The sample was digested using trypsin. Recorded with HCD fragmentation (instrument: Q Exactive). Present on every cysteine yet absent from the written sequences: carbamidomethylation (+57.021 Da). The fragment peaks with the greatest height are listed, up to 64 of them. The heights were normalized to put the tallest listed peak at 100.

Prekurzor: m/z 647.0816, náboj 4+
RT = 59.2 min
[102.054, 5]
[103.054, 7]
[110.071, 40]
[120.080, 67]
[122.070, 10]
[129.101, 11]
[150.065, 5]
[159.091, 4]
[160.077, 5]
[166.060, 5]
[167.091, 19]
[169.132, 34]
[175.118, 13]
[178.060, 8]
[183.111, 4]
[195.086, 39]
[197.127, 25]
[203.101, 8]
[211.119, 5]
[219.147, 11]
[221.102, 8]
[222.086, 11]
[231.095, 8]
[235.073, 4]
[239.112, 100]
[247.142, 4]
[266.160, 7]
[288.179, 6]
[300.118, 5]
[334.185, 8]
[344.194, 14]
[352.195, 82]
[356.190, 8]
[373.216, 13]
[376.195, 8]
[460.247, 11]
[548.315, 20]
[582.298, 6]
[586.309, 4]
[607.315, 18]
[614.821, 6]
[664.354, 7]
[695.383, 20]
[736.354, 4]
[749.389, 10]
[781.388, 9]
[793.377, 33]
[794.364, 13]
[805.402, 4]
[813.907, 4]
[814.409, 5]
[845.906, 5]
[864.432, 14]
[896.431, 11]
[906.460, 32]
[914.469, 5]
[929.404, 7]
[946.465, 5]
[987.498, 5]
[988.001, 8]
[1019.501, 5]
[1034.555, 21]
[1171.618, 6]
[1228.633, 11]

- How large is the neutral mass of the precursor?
  2584.297 Da; that is (m/z − 1.00728) times 4.

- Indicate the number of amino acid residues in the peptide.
  Residue count: 23.

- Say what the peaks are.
  - 175.118: y1+ +R
- 373.216: y3+ +PT
- 460.247: y4+ +S
- 607.315: y5+ +F
- 736.354: y6+ +E
- 793.377: y7+ +G
- 906.460: y8+ +L
- 1034.555: y9+ +K
- 1171.618: y10+ +H
- 586.309: y10++
- 1228.633: y11+ +G
- 614.821: y11++
- 664.354: y12++ +V
- 781.388: y14++ +SM(ox)
- 845.906: y15++ +E
- 896.431: y16++ +T
- 1019.501: y18++ +FV
- 239.112: b2+ +TH
- 352.195: b3+ +I
- 548.315: b5+ +PV
- 695.383: b6+ +F
- 356.190: y3-NH3+
- 749.389: y14-CH4SO++
- 813.907: y15-CH4SO++
- 864.432: y16-CH4SO++
- 987.498: y18-CH4SO++
- 221.102: b2-H2O+
- 334.185: b3-H2O+
- 211.119: a2+
- 167.091: internal GH-CO
- 169.132: internal PV-CO
- 195.086: internal GH
- 197.127: internal PV
- 203.101: internal TE-CO
- 219.147: internal VF-CO
- 231.095: internal TE
- 235.073: internal SM(ox)
- 247.142: internal VF
- 266.160: internal HK
- 344.194: internal PVF
- 102.054: Imm-E
- 110.071: Imm-H
- 120.080: Imm-F
- 814.409: y15-CH4SO++ isotope
- 988.001: y18-CH4SO++ isotope

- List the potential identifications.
  THIPVFVTESM(ox)VGHKLGEFSPTR
Confidence: 99%
Other candidates: none close

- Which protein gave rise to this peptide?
  Small ribosomal subunit protein uS19 (rpsS, Q9L0D6), residues 56 to 78.

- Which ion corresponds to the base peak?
  m/z 239.112, ion b2+, the first 2 residues (TH), charge 1+.

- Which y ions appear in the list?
  y1, y3, y4, y5, y6, y7, y8, y9, y10, y11, y12, y14, y15, y16 and y18.